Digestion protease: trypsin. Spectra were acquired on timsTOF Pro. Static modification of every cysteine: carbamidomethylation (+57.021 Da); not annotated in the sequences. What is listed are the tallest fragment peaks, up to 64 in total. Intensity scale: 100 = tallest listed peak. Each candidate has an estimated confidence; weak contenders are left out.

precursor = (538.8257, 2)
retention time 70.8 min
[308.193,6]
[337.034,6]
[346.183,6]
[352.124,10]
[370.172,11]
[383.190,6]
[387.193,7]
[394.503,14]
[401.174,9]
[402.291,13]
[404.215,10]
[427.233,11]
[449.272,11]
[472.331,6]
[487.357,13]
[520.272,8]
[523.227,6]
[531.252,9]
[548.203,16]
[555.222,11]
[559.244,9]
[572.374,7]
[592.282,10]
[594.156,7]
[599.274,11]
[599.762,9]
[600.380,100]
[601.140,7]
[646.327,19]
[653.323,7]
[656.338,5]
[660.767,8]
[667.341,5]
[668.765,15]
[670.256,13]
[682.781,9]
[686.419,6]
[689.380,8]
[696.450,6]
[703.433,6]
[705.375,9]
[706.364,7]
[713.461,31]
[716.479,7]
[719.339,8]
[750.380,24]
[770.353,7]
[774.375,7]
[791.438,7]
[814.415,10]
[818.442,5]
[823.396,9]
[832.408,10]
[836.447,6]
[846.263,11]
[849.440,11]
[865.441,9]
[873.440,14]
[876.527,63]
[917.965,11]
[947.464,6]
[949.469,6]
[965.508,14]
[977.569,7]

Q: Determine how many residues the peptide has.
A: Residues: 9.

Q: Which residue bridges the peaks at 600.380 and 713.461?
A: Difference 113.081, in line with leucine or isoleucine (L/I) (residue mass 113.084).

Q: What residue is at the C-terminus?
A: R = arginine.

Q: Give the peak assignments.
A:
mz,ion
472.331,y4
600.380,y5
713.461,y6
876.527,y7
977.569,y8
696.450,y6-17
346.183,b3-18

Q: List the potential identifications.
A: VTYIQALLR [almost certain]

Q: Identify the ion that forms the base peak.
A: The peak at m/z 600.380 is y5: the last 5 residues (QALLR), charge 1+.

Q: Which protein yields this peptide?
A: Hydroxymethylglutaryl-CoA lyase (SAMN05444388_10648, A0A1M5PU29), residues 28 to 36; it is shared, with other genes numbering 1.